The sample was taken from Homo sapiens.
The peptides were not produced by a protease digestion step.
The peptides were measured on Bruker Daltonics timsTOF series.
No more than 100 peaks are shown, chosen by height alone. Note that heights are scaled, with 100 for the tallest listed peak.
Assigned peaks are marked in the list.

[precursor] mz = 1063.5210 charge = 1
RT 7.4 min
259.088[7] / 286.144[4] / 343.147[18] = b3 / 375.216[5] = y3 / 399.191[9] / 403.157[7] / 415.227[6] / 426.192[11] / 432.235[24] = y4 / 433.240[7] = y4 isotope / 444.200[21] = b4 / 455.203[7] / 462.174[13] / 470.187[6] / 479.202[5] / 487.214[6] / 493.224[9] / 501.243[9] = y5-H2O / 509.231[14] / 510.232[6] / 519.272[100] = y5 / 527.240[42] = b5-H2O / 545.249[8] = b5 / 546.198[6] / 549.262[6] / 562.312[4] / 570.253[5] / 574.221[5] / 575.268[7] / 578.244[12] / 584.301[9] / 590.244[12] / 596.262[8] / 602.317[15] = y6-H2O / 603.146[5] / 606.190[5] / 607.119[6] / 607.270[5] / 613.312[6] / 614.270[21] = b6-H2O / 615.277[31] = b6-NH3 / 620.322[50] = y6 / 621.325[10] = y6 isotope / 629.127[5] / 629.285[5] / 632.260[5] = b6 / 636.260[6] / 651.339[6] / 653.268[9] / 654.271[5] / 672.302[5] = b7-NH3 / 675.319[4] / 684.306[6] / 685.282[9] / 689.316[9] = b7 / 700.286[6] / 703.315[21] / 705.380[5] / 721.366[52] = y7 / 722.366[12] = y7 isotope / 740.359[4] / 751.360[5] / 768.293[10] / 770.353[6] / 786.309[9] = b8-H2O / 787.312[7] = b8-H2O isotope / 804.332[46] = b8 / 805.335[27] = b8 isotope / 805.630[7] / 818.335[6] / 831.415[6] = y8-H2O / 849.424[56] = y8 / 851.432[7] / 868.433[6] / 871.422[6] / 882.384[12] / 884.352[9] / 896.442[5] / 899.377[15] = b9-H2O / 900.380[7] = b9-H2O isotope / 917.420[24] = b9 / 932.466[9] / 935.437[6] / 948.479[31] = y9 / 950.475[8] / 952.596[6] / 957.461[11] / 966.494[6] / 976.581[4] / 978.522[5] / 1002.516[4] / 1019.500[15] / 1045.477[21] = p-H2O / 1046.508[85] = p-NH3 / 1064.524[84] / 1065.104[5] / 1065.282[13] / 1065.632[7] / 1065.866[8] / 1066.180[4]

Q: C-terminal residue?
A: K = lysine.

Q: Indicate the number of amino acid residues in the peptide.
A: A total of 10 residues.

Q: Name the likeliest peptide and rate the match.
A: DVQTTSGDLK
Estimated confidence: 0.99

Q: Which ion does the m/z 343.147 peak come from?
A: The peak at m/z 343.147 belongs to b3, i.e. the first 3 residues (DVQ), charge 1+.

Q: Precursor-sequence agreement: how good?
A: The calculated m/z equals 1063.5266; accordingly, the error equals -5.3 ppm.

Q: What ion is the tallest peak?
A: m/z 519.272 is due to y5, that is, the last 5 residues (SGDLK), charge 1+.